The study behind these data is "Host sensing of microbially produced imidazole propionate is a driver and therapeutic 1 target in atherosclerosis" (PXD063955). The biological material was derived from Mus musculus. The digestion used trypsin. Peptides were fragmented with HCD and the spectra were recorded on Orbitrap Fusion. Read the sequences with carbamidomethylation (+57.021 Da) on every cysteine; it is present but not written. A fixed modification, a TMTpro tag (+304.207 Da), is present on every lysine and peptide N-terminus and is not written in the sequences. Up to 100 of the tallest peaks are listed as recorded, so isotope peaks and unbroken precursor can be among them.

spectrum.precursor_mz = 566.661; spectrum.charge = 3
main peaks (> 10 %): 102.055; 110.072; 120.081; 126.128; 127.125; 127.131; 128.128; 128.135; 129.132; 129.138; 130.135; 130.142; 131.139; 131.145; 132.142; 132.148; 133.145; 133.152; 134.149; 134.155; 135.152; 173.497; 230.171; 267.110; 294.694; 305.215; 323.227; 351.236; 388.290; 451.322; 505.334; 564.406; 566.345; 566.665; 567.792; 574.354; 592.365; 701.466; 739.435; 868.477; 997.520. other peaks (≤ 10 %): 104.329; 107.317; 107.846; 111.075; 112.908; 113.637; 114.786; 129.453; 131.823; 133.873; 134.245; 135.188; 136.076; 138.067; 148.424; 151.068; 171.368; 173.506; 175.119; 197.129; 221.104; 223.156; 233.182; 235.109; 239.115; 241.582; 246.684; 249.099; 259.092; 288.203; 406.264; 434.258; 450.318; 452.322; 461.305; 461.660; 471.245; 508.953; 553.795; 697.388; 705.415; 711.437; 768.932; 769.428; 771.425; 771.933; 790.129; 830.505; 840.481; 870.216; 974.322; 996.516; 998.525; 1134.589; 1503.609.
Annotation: 451.32 y1, 110.07 immonium H, 997.52 b6, 133.15 reporter ion, 564.41 y2, 130.14 reporter ion, 128.13 reporter ion, 132.15 reporter ion, 131.15 reporter ion, 127.13 reporter ion, 129.14 reporter ion, 127.13 reporter ion, 129.13 reporter ion, 130.14 reporter ion, 133.15 reporter ion, 134.15 reporter ion, 131.14 reporter ion, 868.48 b5, 592.37 b3, 126.13 reporter ion, 128.14 reporter ion, 134.16 reporter ion, 135.15 reporter ion, 132.14 reporter ion, 566.67 parent+++, 351.24 y3++, 505.33 b2, 739.44 b4, 120.08 immonium F, 267.11 internal EH, 102.06 immonium E, 574.35 b3-H2O, 701.47 y3, 305.22 intact tag, 406.26 b1, 998.53 b6 13C, 249.10 internal EH-H2O, 452.32 y1 13C, 1134.59 b7, 239.12 internal EH-CO, 840.48 a5, 830.51 y4, 711.44 a4, 259.09 internal EE, 235.11 internal SF, 111.08 immonium H 13C
Proposed sequence: TVSFEEHIK - firm
Modified residues: only the fixed ones; Elemental formula: C65[13C]14H126N14[15N]4O22; Monoisotopic mass: 1696.9645 Da; Bond coverage: 8 of 8; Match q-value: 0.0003; Order taken from the database: none